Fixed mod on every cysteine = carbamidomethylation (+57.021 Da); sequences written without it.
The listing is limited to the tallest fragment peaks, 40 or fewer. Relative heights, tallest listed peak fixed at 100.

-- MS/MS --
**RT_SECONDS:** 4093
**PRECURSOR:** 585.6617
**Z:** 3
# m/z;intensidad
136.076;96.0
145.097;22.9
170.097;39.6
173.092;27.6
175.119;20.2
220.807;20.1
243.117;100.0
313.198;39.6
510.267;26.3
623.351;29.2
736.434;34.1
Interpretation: TALLTAGDIYLLSTFR - fairly high, 90%
Explained intensity: 56%
Protein: Thrombospondin-3 (THBS3, A0A5F5PWI9)
Residues: 48-63
Protein's organism: Equus caballus
Ion assignments:
y_1: 175.119
y_4: 510.267
y_5: 623.351
y_6: 736.434
b_2: 173.092
a_2: 145.097
immonium Y: 136.076

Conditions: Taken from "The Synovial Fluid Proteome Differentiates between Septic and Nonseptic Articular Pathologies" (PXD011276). The sample was obtained from Equus caballus. Recorded for this sample: material: synovial fluid; health: osteochondrosis; extract: ProteoMiner low-abundance protein enrichment, on-bead tryptic digest. Peptides were produced with trypsin as the protease. Instrument = Q Exactive.